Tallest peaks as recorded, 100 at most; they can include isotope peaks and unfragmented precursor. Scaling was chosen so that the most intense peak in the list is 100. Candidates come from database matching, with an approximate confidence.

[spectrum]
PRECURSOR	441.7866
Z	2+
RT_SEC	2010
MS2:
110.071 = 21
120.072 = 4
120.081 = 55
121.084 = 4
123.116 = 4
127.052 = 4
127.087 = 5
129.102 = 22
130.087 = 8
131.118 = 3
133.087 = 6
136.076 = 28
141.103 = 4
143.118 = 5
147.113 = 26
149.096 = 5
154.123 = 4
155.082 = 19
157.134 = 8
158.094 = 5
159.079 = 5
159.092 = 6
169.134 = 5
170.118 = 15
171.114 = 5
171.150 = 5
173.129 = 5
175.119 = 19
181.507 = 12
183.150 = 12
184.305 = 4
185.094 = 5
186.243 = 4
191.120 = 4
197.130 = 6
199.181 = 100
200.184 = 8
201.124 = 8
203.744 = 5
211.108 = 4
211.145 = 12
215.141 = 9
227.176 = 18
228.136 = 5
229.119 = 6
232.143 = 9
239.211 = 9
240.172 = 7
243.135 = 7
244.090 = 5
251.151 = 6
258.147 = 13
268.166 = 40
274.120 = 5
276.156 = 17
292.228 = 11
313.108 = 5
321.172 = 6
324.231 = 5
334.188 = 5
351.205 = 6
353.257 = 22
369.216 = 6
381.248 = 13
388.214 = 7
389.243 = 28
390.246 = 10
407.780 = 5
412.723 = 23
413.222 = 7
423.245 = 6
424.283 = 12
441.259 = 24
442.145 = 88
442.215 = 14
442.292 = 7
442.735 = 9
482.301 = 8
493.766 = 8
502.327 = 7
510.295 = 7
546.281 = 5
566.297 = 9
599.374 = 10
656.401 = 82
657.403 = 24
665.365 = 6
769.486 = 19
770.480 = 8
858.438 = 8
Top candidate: LIGPLLEK (99%)
Elemental formula: C42H75N9O11
Calculated mass: 881.5586 Da
Mass error: +0.0 ppm
Bond coverage: 7 of 7
Fragment assignments: a2 at 199.181; y6 at 656.401; internal IGP at 268.166; y3 at 389.243; y1 at 147.113; y6 M+1 at 657.403; y1-H2O at 129.102; a4 at 353.257; y7 at 769.486; b2 at 227.176; y2 at 276.156; b4 at 381.248; y2-H2O at 258.147; y3 M+1 at 390.246; y5 at 599.374; a2 M+1 at 200.184; y1-NH3 at 130.087; y4 at 502.327; internal PLL at 324.231

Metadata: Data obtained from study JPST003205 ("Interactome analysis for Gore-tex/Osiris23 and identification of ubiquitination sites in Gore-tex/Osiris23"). The sample comes from Drosophila melanogaster. The study asks how the ER protein Gore-tex/Osiris23 (Gox) drives nanopore formation in Drosophila olfactory hair cuticle through ER-phagy and endocytosis. Affinity purification mass spectrometry of tagged Gox expressed in S2 cells was used to find interacting proteins, and a PTM analysis mapped Gox ubiquitination sites. The sample: strain: Schneider 2 (S2) cells; material: cultured cells; medium: Sf-900II serum-free medium. Digestion protease: trypsin.